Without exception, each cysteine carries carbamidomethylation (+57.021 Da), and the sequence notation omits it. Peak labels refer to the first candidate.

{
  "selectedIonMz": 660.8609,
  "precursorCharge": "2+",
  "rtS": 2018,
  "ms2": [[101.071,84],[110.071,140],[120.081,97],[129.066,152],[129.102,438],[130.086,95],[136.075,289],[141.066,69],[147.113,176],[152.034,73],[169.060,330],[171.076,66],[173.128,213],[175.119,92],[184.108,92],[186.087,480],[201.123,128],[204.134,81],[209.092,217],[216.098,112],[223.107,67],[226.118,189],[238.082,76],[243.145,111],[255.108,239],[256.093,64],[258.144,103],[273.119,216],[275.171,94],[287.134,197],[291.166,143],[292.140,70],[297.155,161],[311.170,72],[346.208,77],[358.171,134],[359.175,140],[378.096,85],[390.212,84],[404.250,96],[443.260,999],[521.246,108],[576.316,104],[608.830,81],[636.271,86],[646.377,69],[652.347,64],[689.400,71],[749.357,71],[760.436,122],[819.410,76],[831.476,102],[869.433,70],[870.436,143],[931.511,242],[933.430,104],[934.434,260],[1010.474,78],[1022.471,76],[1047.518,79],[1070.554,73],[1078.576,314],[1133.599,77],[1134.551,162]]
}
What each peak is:
mz,ion
147.11,y1
204.13,y2
291.17,y3
404.25,y4
646.38,y6
931.51,y9
1078.58,y10
243.15,b2
390.21,b3
129.10,y1-H2O
130.09,y1-NH3
226.12,b2-NH3
652.35,parent-NH3^2+
120.08,F immonium
Proposed sequence: NKFGEVLEISGK [99%]
Calculated monoisotopic mass: 1319.7085 Da
Matched intensity: 23%
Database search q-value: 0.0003
Protein match: Phosducin-like protein 3 (PDCL3, Q9H2J4)
Position in protein: 89-100
Protein's organism: Homo sapiens
Neutral mass: 1319.707 Da
Order not shown by the fragments: N1-K2, G4-V6, L7-E8

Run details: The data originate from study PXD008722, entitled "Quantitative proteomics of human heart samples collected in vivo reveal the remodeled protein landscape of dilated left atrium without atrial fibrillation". Derived from Homo sapiens. Sample conditions: material: right atrium biopsy; clinical group: mitral valve regurgitation; fraction: 2. The digest was prepared with trypsin. Recorded with HCD fragmentation (instrument: Q Exactive).